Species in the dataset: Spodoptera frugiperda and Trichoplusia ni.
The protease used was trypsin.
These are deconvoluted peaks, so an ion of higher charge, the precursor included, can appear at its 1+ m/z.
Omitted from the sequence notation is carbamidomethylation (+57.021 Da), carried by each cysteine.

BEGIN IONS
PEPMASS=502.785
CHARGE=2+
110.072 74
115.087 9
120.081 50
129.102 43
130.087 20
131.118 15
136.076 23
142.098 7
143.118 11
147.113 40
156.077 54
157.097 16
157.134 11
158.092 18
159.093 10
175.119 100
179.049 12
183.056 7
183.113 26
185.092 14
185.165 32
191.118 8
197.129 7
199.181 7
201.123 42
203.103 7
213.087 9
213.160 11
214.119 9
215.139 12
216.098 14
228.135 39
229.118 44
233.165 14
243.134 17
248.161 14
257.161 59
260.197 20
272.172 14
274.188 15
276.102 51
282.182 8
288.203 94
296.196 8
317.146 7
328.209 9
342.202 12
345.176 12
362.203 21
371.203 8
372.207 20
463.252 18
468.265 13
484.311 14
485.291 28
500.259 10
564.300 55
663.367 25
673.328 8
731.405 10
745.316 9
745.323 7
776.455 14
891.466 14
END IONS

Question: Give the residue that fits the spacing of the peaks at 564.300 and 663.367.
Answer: The spacing of 99.067 matches valine (V), whose residue mass is 99.068.

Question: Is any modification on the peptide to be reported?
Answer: No, none.

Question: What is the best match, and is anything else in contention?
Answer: LDLVTTNTK
Conf.: 99%

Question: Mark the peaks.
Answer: y1 147.113 | y2 248.161 | y3 362.203 | y4 463.252 | y5 564.300 | y6 663.367 | y7 776.455 | b2 229.118 | b3 342.202 | y1-H2O 129.102 | y1-NH3 130.087 | y3-NH3 345.176 | a2 201.123 | TTN internal 317.146

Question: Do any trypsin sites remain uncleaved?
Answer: Zero.